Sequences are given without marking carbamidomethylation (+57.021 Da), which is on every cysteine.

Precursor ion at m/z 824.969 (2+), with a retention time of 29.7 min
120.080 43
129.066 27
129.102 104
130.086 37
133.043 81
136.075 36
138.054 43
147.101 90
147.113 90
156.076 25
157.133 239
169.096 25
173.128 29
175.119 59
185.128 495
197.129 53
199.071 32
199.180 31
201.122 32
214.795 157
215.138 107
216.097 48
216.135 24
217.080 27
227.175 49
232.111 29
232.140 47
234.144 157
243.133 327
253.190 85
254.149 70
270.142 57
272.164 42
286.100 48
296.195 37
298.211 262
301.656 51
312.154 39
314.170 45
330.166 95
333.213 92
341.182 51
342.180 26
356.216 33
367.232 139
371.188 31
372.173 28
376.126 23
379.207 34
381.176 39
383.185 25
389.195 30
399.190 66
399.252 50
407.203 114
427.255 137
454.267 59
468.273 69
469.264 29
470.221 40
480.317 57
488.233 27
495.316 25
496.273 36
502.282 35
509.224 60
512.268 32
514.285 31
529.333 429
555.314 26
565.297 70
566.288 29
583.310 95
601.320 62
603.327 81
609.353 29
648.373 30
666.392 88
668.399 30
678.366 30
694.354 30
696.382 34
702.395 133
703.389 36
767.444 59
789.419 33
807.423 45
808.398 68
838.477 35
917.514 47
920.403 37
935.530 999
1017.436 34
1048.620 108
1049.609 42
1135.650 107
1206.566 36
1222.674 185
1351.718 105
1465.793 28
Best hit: ALLESSLPATHPVVSK [almost certain]
PTMs: none
Monoisotopic mass: 1647.9196 Da
Matched intensity: 66%
Cleavages seen: 13 of 15
Precursor neutral mass: 1647.923 Da
Specificity: one end was not made by the enzyme
Order taken from the database: A1-L2, P12-V13
Ion assignments:
129.102,y1-H2O
130.086,y1-NH3
147.113,y1
157.133,a2
169.096,PA internal
173.128,SL-CO internal
185.128,b2
197.129,PV internal
199.071,ES-H2O internal
199.180,LL-CO internal
201.122,SL internal
215.138,LE-CO internal
216.135,y2-H2O
217.080,ES internal
227.175,LL internal
234.144,y2
243.133,LE internal
270.142,PAT internal
296.195,PVV internal
298.211,b3
312.154,LES-H2O internal
330.166,LES internal
333.213,y3
356.216,LLE internal
407.203,PATH internal
427.255,b4
468.273,y9++
496.273,b5-H2O
514.285,b5
529.333,y5
583.310,b6-H2O
601.320,b6
603.327,y12-NH3++
666.392,y6
767.444,y7
838.477,y8
917.514,y9-H2O
935.530,y9
1048.620,y10
1135.650,y11
1222.674,y12
1351.718,y13

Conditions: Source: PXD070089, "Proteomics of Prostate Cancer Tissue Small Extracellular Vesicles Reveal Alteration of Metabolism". The sample was taken from Mus musculus. Sample conditions: material: prostate tissue small extracellular vesicles; extract: ultracentrifugation with iodixanol density cushion. The digestion used trypsin. Fragmentation by HCD; spectra measured on Q Exactive HF.